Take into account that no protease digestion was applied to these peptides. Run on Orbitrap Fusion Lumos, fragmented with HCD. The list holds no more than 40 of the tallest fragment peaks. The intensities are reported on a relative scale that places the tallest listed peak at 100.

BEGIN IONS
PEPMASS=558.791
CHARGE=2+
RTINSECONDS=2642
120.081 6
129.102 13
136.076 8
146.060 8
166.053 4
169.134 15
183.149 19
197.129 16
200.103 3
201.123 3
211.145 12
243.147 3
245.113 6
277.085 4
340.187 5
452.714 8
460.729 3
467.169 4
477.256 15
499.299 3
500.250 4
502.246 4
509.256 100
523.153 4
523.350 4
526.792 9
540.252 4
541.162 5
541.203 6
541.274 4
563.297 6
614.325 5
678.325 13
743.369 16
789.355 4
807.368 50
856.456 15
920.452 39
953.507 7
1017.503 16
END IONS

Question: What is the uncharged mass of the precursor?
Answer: Multiplying (m/z − 1.00728) by 2 gives a neutral mass of 1115.567 Da.

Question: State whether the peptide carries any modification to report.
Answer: Yes - oxidation on M6.

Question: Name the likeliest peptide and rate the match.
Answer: VPIEDM[Oxidation]QRI
Certainty: almost certain, 99%

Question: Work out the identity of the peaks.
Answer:
563.297	y4
678.325	y5
807.368	y6
920.452	y7
460.729	y7(2+)
1017.503	y8
509.256	y8(2+)
197.129	b2
499.299	y4-CH4SO
614.325	y5-CH4SO
743.369	y6-CH4SO
789.355	y6-H2O
856.456	y7-CH4SO
953.507	y8-CH4SO
477.256	y8-CH4SO(2+)
500.250	y8-H2O(2+)
169.134	a2
526.792	p-CH4SO(2+)
183.149	internal PI-CO
211.145	internal PI
340.187	internal PIE